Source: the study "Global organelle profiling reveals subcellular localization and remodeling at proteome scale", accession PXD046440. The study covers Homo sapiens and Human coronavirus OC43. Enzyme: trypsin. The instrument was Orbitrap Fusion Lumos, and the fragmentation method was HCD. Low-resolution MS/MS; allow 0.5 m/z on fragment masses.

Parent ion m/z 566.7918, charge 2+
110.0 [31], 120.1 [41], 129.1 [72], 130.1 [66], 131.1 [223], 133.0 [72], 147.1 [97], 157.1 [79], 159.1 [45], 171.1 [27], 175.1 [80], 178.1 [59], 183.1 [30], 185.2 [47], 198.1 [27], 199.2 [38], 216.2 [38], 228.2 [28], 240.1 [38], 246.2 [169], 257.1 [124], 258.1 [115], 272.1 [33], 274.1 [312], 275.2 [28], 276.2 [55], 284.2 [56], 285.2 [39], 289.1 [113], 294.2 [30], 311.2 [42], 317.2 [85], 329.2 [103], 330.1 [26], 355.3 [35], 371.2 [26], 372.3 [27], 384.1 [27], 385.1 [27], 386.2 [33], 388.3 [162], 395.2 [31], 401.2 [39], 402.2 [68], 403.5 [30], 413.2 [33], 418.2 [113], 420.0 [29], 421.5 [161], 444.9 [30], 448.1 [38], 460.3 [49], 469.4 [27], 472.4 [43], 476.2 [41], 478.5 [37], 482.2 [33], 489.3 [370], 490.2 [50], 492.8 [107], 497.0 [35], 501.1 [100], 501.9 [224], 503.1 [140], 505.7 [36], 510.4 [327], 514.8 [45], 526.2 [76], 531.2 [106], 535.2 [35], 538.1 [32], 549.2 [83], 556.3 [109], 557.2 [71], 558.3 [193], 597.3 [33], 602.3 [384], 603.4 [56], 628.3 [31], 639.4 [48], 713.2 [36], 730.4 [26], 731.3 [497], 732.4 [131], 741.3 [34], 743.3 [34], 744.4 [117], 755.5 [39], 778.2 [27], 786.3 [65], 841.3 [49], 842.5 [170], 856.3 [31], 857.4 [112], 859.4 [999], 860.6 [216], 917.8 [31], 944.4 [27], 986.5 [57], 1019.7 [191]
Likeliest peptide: IC[Carbamidomethyl]QELTAAAR, probability 90% / QC[Carbamidomethyl]IEAVEKR, probability 5%
The evidence is split between these peptides.
Molecular formula: C46H81N15O16S | Mass error: -1.4 ppm | Share of listed intensity explained: 51% | Bond coverage: 8 of 9
Fragment assignments (top candidate): 175.1 = y_1; 317.2 = y_3; 388.3 = y_4; 489.3 = y_5; 602.3 = y_6; 731.3 = y_7; 859.4 = y_8; 1019.7 = y_9; 510.4 = y_9++; 274.1 = b_2; 402.2 = b_3; 531.2 = b_4; 157.1 = y_1-H2O; 228.2 = y_2-H2O; 371.2 = y_4-NH3; 842.5 = y_8-NH3; 421.5 = y_8-H2O++; 384.1 = b_3-H2O; 385.1 = b_3-NH3; 246.2 = y_2 or a_2; 490.2 = y_5 isotope; 603.4 = y_6 isotope; 732.4 = y_7 isotope; 860.6 = y_8 isotope